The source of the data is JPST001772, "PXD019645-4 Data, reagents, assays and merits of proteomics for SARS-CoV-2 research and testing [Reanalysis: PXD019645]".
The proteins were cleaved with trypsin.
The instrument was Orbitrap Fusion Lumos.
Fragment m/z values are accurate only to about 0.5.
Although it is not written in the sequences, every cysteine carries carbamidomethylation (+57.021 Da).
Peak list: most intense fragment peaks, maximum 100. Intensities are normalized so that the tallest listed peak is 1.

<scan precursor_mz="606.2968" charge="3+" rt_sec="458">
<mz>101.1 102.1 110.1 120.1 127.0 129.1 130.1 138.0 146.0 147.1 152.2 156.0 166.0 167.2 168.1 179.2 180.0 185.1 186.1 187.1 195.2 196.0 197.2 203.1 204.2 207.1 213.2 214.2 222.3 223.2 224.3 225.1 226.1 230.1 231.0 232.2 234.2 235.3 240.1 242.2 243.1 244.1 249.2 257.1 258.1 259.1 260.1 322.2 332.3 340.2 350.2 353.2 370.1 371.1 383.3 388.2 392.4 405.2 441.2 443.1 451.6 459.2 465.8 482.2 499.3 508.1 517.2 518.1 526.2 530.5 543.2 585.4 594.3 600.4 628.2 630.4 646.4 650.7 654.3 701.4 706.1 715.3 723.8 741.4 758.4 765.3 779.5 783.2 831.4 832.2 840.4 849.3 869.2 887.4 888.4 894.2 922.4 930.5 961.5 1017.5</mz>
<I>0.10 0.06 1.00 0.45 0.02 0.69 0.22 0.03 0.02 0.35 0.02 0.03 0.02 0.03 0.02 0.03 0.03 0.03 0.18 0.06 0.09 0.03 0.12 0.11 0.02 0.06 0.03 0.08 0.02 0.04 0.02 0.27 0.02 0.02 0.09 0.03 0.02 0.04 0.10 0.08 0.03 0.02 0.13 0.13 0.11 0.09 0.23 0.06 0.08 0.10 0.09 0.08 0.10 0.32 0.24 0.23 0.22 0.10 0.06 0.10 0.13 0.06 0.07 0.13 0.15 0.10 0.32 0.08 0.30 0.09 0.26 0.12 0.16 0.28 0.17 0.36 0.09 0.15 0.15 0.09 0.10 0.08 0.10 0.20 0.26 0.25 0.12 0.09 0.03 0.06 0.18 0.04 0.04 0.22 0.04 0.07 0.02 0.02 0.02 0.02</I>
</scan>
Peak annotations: 147.1 is y1 +K; 260.1 is y2 +L; 388.2 is y3 +Q; 517.2 is y4 +E; 630.4 is y5 +I; 758.4 is y6 +Q; 887.4 is y7 +E; 646.4 is y10 2+ +KEF; 840.4 is y14 2+; 225.1 is b2 +HS; 340.2 is b3 +D; 526.2 is b5 +EG; 654.3 is b6 +K; 783.2 is b7 +E; 392.4 is b7 2+; 930.5 is b8 +F; 465.8 is b8 2+; 530.5 is b9 2+ +E; 594.3 is b10 2+ +Q; 650.7 is b11 2+ +I; 715.3 is b12 2+ +E; 779.5 is b13 2+ +Q; 129.1 is y1-H2O; 242.2 is y2-H2O; 499.3 is y4-H2O; 741.4 is y6-NH3; 207.1 is b2-H2O; 508.1 is b5-H2O; 765.3 is b7-H2O; 383.3 is b7-H2O 2+; 585.4 is b10-H2O 2+; 197.2 is a2; 441.2 is a4; 600.4 is parent-H2O 3+; 110.1 is imm H; 120.1 is imm F; 518.1 is y4 isotope; 888.4 is y7 isotope
Suggested sequence: HSDEGKEFEQIEQLK (prob. 0.99)
Modifications: none
Formula: C78H121N21O29
Theoretical neutral mass: 1815.8639 Da
Share of listed intensity explained: 64%
Cleavages seen: 13 of 14
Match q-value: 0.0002
Neutral mass: 1815.869 Da